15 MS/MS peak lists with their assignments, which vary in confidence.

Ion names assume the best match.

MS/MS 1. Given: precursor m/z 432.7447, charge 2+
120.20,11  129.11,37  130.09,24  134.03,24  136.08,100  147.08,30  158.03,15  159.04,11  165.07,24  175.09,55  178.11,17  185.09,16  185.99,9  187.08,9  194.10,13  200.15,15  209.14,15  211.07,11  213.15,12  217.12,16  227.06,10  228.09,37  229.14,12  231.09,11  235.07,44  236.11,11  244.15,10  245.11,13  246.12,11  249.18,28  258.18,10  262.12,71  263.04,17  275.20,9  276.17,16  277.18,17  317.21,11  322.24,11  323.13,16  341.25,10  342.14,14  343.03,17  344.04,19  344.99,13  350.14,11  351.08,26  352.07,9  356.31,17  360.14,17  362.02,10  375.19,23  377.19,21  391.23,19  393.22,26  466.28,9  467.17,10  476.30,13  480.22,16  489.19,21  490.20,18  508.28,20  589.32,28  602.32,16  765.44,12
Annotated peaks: none
Shortlist: unidentified

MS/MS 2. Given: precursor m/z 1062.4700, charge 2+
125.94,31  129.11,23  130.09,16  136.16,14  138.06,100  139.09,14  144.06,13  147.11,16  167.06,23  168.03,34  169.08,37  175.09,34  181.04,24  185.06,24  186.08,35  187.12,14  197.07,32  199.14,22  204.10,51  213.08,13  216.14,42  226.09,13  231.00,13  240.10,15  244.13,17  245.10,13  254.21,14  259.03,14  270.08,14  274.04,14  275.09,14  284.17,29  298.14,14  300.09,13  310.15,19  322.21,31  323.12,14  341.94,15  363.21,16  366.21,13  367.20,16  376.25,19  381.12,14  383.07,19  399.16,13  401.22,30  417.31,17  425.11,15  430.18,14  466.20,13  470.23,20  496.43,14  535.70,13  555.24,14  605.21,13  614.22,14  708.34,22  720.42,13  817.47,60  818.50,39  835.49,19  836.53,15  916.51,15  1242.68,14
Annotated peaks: {"175.09": "y1 +R", "401.22": "y3 +PE", "216.14": "b2 +SQ", "363.21": "b3 +F", "470.23": "y4-H3PO4", "817.47": "y7-H3PO4", "916.51": "y8-H3PO4", "199.14": "b2-NH3", "720.42": "b6 or y6-H3PO4"}
Shortlist:
1. SQFLDEGM[Oxidation]GGAVPHLS[Phospho]PER with an M+1 precursor, very strong, 99%
Theoretical neutral mass: 2121.9191 Da | Protein's organism: Mus musculus

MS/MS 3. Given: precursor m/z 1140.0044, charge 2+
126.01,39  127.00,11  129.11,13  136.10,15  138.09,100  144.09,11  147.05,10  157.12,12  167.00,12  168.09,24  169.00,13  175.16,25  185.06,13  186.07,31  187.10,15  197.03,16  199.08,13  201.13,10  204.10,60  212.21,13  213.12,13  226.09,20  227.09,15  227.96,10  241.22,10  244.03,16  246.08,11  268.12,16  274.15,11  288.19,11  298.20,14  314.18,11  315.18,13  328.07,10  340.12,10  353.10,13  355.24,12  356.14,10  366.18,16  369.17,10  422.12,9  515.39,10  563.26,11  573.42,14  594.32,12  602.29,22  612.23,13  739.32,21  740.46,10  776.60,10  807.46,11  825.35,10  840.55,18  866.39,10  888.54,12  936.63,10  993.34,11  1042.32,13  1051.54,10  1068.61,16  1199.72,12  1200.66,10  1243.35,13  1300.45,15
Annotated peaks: {"175.16": "y1 +R", "288.19": "y2 +L", "515.39": "y4 +NI", "739.32": "y6 +HS", "840.55": "y7 +T", "1068.61": "y9 +NN", "1199.72": "y10 +M", "199.08": "b2 +[Ammonia-loss]-QS", "298.20": "b3 +V", "157.12": "y1-H2O", "1051.54": "y9-NH3", "612.23": "b6-H2O", "602.29": "a6 or y5", "740.46": "y6 13C", "1200.66": "y10 13C"}
Shortlist:
1. [Ammonia-loss]-QSVMNSPT[Phospho]ATMNNTHSNILR, weak, 50%
2. [Ammonia-loss]-QSVMNS[Phospho]PTATMNNTHSNILR, weak, 40%
3. [Ammonia-loss]-QSVMNSPTAT[Phospho]MNNTHSNILR, very weak, 10%
The fragments leave the site open.
Protein's organism: Mus musculus

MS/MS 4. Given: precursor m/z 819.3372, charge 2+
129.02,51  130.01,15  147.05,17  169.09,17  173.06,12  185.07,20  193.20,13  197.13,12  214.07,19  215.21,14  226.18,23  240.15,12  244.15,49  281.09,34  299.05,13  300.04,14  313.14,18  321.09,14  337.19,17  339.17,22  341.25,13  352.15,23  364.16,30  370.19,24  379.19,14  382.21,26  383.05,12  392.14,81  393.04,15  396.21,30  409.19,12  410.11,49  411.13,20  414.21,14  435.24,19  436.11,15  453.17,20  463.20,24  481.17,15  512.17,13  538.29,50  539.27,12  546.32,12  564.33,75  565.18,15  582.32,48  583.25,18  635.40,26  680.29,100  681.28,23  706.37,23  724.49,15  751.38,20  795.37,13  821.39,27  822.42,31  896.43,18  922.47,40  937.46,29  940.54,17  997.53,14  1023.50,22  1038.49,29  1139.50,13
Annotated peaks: {"147.05": "y1 +K", "244.15": "y2 +P", "512.17": "y4 +TS[Phospho]", "583.25": "y5 +A", "680.29": "y6 +P", "751.38": "y7 +A", "822.42": "y8 +A", "937.46": "y9 +D", "1038.49": "y10 +T", "1139.50": "y11 +T", "169.09": "b2 +[Dehydrated]-EG", "341.25": "b4 +DG", "226.18": "y2-H2O", "414.21": "y4-H3PO4", "582.32": "y6-H3PO4", "724.49": "y8-H3PO4", "940.54": "y10-H3PO4", "410.11": "b5-H2O", "481.17": "b6-H2O", "313.14": "a4 or y3-H3PO4", "681.28": "y6 13C"}
Shortlist:
1. [Dehydrated]-EGDGSATTDAAPATS[Phospho]PK, strong, 95%
Theoretical neutral mass: 1636.6618 Da | Protein's organism: Mus musculus

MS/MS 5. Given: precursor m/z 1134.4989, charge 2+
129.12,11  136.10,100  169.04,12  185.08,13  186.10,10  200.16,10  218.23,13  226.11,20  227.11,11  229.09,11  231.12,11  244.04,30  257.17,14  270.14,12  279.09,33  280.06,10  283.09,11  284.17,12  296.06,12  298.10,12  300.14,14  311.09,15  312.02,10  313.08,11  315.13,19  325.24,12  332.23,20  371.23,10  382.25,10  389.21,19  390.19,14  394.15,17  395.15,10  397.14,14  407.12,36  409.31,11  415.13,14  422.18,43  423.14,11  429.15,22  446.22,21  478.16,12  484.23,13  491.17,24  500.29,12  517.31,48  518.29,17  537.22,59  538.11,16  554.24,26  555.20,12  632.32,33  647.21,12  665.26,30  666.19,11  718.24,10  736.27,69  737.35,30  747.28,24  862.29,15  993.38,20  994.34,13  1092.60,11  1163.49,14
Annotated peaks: {"218.23": "y2 +AK", "332.23": "y3 +N", "446.22": "y4 +N", "517.31": "y5 +A", "632.32": "y6 +D", "747.28": "y7 +D", "862.29": "y8 +D", "993.38": "y9 +M", "1092.60": "y10 +V", "1163.49": "y11 +A", "422.18": "b3 +[Ammonia-loss]-QFY", "537.22": "b4 +D", "665.26": "b5 +Q", "736.27": "b6 +A", "129.12": "y1-H2O", "200.16": "y2-H2O", "315.13": "y3-NH3", "500.29": "y5-NH3", "647.21": "b5-H2O", "718.24": "b6-H2O", "231.12": "a2", "394.15": "a3", "136.10": "imm(Y)", "423.14": "b3 13C", "518.29": "y5 13C", "538.11": "b4 13C", "666.19": "b5 13C", "737.35": "b6 13C", "994.34": "y9 13C"}
Shortlist:
1. [Ammonia-loss]-QFYDQALQQAVMDDDANNAK, very strong, 99%
Theoretical neutral mass: 2266.9801 Da | Protein's organism: Mus musculus

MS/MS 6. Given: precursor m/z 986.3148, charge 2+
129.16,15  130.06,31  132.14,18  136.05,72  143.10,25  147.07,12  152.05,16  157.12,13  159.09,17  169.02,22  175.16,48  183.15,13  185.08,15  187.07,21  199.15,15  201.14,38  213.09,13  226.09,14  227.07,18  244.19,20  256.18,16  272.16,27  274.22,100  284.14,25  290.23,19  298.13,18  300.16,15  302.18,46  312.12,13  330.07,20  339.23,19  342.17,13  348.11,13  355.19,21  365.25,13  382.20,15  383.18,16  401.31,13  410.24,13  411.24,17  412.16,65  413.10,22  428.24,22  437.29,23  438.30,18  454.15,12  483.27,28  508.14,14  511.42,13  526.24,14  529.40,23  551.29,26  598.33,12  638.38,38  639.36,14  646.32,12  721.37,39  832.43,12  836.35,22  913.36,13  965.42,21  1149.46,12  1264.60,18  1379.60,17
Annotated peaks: none
Shortlist: unassigned

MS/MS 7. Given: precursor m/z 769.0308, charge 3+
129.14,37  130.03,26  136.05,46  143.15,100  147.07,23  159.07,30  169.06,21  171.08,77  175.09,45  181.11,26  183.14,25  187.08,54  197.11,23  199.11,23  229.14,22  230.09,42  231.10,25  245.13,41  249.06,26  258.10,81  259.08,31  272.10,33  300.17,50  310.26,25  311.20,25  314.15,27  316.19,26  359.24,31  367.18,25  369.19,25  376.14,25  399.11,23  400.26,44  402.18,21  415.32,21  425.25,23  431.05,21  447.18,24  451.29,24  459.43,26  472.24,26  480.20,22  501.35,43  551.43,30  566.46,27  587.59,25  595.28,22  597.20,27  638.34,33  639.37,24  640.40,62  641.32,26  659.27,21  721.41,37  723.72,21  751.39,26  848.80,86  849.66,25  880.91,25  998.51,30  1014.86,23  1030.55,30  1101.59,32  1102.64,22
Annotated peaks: none
Shortlist: not identified

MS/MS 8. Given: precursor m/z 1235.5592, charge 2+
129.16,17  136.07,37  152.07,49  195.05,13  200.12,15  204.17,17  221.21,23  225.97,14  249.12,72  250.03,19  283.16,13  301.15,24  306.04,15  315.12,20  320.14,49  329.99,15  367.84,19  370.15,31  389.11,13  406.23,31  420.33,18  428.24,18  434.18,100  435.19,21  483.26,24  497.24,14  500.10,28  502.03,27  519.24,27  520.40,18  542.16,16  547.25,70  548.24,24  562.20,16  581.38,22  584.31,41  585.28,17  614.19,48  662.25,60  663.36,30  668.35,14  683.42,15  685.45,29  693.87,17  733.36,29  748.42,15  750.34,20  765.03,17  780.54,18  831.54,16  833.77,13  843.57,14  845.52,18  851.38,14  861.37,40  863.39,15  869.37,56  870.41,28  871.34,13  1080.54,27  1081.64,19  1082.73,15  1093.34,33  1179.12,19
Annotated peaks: none
Shortlist: no confident match

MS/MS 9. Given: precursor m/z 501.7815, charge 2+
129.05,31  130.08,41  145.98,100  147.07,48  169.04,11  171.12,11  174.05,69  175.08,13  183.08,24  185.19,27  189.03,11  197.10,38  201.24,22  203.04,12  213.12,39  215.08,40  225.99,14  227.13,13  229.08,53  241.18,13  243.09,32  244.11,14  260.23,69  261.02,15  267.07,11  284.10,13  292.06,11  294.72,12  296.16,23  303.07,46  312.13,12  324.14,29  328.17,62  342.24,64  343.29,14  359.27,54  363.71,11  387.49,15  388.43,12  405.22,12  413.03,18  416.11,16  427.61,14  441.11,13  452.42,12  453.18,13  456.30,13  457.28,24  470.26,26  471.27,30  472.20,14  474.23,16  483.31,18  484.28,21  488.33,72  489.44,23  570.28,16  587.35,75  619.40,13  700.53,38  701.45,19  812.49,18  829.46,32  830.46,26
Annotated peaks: none
Shortlist: unidentified

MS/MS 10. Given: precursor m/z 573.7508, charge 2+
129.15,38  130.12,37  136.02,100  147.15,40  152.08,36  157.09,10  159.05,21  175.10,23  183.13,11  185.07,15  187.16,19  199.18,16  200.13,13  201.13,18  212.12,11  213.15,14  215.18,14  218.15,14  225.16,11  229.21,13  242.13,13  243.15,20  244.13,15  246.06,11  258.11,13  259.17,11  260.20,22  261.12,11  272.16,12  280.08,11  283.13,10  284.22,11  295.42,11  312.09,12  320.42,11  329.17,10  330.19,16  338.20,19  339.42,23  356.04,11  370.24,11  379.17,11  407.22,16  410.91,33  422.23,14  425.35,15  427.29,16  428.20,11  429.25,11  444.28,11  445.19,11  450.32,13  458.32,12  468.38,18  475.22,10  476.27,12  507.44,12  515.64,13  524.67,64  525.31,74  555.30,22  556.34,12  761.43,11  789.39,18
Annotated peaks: {"147.15": "y1 +K", "260.20": "y2 +L", "427.29": "y3 +S[Phospho]", "789.39": "y6 +QSM[Oxidation]", "129.15": "y1-H2O", "476.27": "y4-H3PO4", "555.30": "b5-NH3", "329.17": "a3 or y3-H3PO4", "524.67": "parent-H3PO4^2"}
Shortlist:
1. ENLQSM[Oxidation]S[Phospho]LK with an M+1 precursor, moderate, 75%
2. ENLQS[Phospho]M[Oxidation]SLK with an M+1 precursor, very weak, 20%
The fragments leave the site open.

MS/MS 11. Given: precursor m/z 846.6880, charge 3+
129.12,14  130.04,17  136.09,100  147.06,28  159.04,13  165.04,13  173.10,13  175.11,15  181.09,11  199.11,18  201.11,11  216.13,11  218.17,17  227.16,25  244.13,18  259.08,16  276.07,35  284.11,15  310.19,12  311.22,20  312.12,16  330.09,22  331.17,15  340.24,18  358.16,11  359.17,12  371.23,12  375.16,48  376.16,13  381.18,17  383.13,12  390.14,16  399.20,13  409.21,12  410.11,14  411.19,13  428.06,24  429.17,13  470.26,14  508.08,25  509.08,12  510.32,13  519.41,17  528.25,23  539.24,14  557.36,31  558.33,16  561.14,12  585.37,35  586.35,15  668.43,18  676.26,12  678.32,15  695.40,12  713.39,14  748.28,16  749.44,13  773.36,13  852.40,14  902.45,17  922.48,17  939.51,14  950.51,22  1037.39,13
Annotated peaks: none
Shortlist: unknown

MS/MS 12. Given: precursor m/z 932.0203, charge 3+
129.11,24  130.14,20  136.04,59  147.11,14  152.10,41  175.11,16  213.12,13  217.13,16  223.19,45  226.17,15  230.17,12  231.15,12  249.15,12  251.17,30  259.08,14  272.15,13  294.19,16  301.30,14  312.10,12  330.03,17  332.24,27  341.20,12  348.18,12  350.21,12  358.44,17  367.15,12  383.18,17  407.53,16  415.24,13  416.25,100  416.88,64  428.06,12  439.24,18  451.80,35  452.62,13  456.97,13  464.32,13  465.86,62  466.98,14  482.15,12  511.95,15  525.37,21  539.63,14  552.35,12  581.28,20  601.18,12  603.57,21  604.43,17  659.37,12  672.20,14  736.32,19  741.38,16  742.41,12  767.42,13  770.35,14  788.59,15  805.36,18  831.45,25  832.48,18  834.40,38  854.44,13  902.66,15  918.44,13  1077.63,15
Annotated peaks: {"147.11": "y1 +K", "294.19": "y2 +M[Oxidation]", "552.35": "y4 +EE", "834.40": "y6 +S[Phospho]D", "251.17": "b2 +HI", "350.21": "b3 +V", "464.32": "b4 +N", "601.18": "b5 +H", "301.30": "b5^2", "831.45": "b7 +DD", "416.25": "b7^2", "465.86": "b8^2 +V", "1077.63": "b9 +F", "129.11": "y1-H2O", "736.32": "y6-H3PO4", "332.24": "b3-H2O", "223.19": "a2"}
Shortlist:
1. HIVNHDDVFEESEELS[Phospho]S[Phospho]DEEM[Oxidation]K, weak, 45%
2. HIVNHDDVFEES[Phospho]EELSS[Phospho]DEEM[Oxidation]K, very weak, 30%
3. HIVNHDDVFEES[Phospho]EELS[Phospho]SDEEM[Oxidation]K, very weak, 25%
The fragments leave the site open.
Protein's organism: Mus musculus

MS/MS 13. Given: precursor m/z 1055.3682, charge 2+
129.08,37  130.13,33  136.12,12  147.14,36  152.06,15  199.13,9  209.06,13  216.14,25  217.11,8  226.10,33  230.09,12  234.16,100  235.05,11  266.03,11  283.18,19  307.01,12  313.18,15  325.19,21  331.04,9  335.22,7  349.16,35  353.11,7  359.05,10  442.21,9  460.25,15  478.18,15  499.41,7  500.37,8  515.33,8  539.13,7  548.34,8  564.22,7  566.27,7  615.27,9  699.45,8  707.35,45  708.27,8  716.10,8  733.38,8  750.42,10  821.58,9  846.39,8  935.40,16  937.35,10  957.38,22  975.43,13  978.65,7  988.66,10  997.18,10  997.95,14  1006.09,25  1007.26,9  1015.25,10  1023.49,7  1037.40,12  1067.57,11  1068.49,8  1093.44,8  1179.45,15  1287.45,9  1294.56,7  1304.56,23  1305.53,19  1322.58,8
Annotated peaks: none
Shortlist: unidentified

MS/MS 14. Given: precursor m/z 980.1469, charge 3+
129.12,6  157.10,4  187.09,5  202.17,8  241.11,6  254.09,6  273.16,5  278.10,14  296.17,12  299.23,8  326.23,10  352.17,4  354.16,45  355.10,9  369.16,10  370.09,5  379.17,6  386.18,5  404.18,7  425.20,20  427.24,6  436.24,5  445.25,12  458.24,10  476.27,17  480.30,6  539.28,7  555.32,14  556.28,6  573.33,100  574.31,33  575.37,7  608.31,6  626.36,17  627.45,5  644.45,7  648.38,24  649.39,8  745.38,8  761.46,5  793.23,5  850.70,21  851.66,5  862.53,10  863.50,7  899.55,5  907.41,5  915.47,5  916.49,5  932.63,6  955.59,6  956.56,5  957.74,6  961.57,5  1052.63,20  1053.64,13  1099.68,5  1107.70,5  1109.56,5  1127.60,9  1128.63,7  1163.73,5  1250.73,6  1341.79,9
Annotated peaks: {"278.10": "y2 +MK", "379.17": "y3 +T", "476.27": "y4 +P", "573.33": "y5 +P", "644.45": "y6 +A", "745.38": "y7 +T", "955.59": "y9 +PL", "1052.63": "y10 +P", "862.53": "y24^3", "241.11": "b2 +[Gln->pyro-Glu]-QE", "354.16": "b3 +L", "425.20": "b4 +A", "539.28": "b5 +N", "129.12": "y1-H2O", "458.24": "y4-H2O", "555.32": "y5-H2O", "957.74": "y18-H3PO4^2", "608.31": "b6-H2O", "326.23": "a3", "626.36": "b6 or y6-H2O", "850.70": "y16-H3PO4^2 or y15^2", "355.10": "b3 13C", "574.31": "y5 13C", "1053.64": "y10 13C"}
Shortlist:
1. [Gln->pyro-Glu]-QELANSSDVTLPDRPLS[Phospho]PPLTAPPTMK, very strong, 98%
Theoretical neutral mass: 2937.4195 Da | Protein's organism: Mus musculus

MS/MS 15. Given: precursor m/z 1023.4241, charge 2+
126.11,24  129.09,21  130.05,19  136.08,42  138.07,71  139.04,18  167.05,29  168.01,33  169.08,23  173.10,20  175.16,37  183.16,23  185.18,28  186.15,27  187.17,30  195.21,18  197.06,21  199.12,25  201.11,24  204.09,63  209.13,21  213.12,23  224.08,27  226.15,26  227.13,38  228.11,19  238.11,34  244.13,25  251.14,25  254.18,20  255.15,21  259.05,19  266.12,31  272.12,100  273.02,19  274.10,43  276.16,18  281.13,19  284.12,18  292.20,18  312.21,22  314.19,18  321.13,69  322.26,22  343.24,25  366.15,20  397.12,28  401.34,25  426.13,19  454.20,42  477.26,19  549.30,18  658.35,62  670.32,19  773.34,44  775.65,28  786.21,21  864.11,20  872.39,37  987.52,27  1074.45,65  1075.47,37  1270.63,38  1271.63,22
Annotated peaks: {"175.16": "y1 +R", "272.12": "y2 +P", "401.34": "y3 +E", "658.35": "y5 +QE", "773.34": "y6 +D", "872.39": "y7 +V", "987.52": "y8 +D", "1074.45": "y9 +S", "1270.63": "y11 +PV", "209.13": "b2 +[Gln->pyro-Glu]-QP", "266.12": "b3 +G", "397.12": "b4 +M", "454.20": "b5 +G", "254.18": "y2-H2O", "255.15": "y2-NH3", "670.32": "y12-H3PO4^2", "238.11": "a3", "426.13": "a5", "1271.63": "y11 13C"}
Shortlist:
1. [Gln->pyro-Glu]-QPGMGPGS[Phospho]PVSDVDQEEPR with an M+1 precursor, very strong, 99%
Theoretical neutral mass: 2043.8245 Da | Protein's organism: Mus musculus

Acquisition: The origin of the sample is Mus musculus. Acquisition was done on Orbitrap Fusion Lumos. Fragments were measured at unit resolution, so match them within 0.5 m/z.